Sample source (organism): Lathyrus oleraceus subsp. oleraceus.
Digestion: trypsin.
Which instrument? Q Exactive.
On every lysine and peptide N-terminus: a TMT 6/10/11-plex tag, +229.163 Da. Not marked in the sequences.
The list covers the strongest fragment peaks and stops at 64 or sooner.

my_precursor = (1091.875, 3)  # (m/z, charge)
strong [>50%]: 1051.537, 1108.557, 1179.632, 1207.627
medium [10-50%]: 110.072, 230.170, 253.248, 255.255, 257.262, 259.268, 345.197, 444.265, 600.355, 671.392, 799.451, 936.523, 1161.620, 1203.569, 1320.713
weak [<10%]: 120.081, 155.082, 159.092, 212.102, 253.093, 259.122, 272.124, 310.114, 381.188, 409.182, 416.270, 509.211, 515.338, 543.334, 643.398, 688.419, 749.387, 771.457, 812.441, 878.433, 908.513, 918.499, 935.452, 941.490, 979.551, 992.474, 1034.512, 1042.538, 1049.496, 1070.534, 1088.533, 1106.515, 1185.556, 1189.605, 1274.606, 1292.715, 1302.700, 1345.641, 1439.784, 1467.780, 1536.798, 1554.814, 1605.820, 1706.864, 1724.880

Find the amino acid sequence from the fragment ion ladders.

The neutral mass of the precursor (m/z 1091.875, 3+) is 3272.603 Da.

y fragments, read from the C-terminus, starting with one water and one proton (19.018):
y ion 749.387: +730.369 = a gap of unknown composition
y ion 878.433: +129.046 = E
y ion 935.452: +57.019 = G
y ion 992.474: +57.022 = G
y ion 1049.496: +57.022 = G
y ion 1106.515: +57.019 = G
y ion 1203.569: +97.054 = P
y ion 1274.606: +71.037 = A
y ion 1345.641: +71.035 = A
From the end of the y ladder to the whole peptide (MH+): 1927.97 = a gap of unknown composition

The b series is read from the N-terminus and starts from a proton (1.007):
b1 345.197: +344.190 = D with the terminal +229.16
b2 444.265: +99.068 = V
b3 543.334: +99.069 = V
b4 600.355: +57.021 = G
b5 671.392: +71.037 = A
b6 799.451: +128.059 = Q
b8 1051.537: +252.086 = a gap, perhaps D + H
b9 1108.557: +57.020 = G
b10 1207.627: +99.070 = V
b11 1320.713: +113.086 = L/I
b12 1467.780: +147.067 = F
b13 1554.814: +87.034 = S

From b 1554.814, y 1345.641 and the neutral mass: 374.16 = a gap of unknown composition

Result: DVVGAQ[252.086 Da]GVLFS[374.16 Da]AAPGGGGE[730.369 Da], incomplete where a mass is shown. Read L as L or I.

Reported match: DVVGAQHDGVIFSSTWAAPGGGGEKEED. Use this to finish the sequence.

252.086 = HD (calculated 252.086)
374.16 = STW (calculated 374.159)
730.369 = K[TMT6plex]EED (calculated 730.370)
Total: 3272.599 Da calculated, 3272.603 Da from the precursor.

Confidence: high
Interpreted peaks:
m/z 110.072: imm H
m/z 120.081: imm F
m/z 155.082: PG internal
m/z 159.092: imm W
m/z 212.102: PGG internal
m/z 230.170: tag ion
m/z 253.093: HD internal
m/z 272.124: DGV internal
m/z 310.114: HDG internal
m/z 345.197: b1
m/z 409.182: HDGV internal
m/z 416.270: a2
m/z 444.265: b2
m/z 515.338: a3
m/z 543.334: b3
m/z 600.355: b4
m/z 643.398: a5
m/z 671.392: b5
m/z 749.387: y4
m/z 771.457: a6
m/z 799.451: b6
m/z 878.433: y5
m/z 918.499: b7-H2O
m/z 935.452: y6
m/z 992.474: y7
m/z 1034.512: b8-NH3
m/z 1049.496: y8
m/z 1051.537: b8
m/z 1106.515: y9
m/z 1108.557: b9
m/z 1179.632: a10
m/z 1185.556: y10-H2O
m/z 1189.605: b10-H2O
m/z 1203.569: y10
m/z 1207.627: b10
m/z 1274.606: y11
m/z 1292.715: a11
m/z 1302.700: b11-H2O
m/z 1320.713: b11
m/z 1345.641: y12
m/z 1439.784: a12
m/z 1467.780: b12
m/z 1536.798: b13-H2O
m/z 1554.814: b13
m/z 1724.880: b15-H2O